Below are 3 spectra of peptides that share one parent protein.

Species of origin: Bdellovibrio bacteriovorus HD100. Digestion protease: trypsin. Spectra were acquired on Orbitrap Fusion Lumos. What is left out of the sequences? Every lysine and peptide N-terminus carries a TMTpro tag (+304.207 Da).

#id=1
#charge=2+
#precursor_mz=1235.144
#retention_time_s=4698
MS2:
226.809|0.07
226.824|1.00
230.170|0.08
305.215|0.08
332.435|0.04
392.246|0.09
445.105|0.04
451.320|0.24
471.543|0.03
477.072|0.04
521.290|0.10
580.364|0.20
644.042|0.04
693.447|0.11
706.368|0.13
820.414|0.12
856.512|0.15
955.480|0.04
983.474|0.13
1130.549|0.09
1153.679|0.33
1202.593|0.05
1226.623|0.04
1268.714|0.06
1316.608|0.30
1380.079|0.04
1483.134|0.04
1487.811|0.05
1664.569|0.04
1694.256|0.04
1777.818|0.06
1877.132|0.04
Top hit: SEGQNYFADPTVYIEK
Conf.: 0.99
Identified fragments: tag ion (305.215); b1 (392.246); y1 (451.320); b2 (521.290); y2 (580.364); y3 (693.447); b4 (706.368); b5 (820.414); y4 (856.512); a6 (955.480); b6 (983.474); b7 (1130.549); y7 (1153.679); precursor-NH3++ (1226.623); y8 (1268.714); b9 (1316.608)

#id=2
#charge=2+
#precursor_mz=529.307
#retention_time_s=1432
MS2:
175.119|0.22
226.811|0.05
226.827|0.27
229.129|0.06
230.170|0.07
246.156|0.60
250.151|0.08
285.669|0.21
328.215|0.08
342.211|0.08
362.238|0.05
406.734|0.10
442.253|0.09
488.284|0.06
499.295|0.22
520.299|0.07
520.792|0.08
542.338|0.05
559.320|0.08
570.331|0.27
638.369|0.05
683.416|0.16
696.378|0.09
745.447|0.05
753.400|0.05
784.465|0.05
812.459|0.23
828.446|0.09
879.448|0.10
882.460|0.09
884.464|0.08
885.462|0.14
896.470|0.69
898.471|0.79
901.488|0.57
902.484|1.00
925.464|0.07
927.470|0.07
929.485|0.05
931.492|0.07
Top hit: GHAIEAR
Conf.: 0.99
Identified fragments: y1 (175.119); y2-NH3 (229.129); y2 (246.156); b4++ (342.211); b1 (362.238); b5++ (406.734); b6++ (442.253); y4 (488.284); b2 (499.295); precursor-H2O++ (520.299); precursor-NH3++ (520.792); a3 (542.338); y5 (559.320); b3 (570.331); b4 (683.416); y6 (696.378); a5 (784.465); b5 (812.459)

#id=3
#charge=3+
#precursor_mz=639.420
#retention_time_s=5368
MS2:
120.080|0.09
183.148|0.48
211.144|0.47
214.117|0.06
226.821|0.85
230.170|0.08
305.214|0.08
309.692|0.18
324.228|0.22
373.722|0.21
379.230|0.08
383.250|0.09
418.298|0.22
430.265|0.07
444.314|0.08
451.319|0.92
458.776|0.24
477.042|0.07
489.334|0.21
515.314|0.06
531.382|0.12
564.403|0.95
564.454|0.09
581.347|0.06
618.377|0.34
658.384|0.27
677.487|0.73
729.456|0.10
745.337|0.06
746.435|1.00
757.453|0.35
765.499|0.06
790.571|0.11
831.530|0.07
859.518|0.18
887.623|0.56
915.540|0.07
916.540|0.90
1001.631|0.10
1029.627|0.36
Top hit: IAEQIGLPIIIK
Conf.: 0.99
Identified fragments: int(LP-CO) (183.148); int(LP) (211.144); tag ion (305.214); int(LPI) (324.228); b1 (418.298); y5++ (444.314); y1 (451.319); b2 (489.334); y2 (564.403); b3 (618.377); y3 (677.487); b4 (746.435); y4 (790.571); a5 (831.530); b5 (859.518); y5 (887.623); b6 (916.540); a7 (1001.631); b7 (1029.627)

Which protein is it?
Pyruvate carboxylase (Bd3861, Q6MGR3).

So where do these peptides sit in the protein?
IAEQIGLPIIIK (149-160), SEGQNYFADPTVYIEK (188-203), GHAIEAR (335-341).

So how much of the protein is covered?
35 of the 500 residues, or 7%.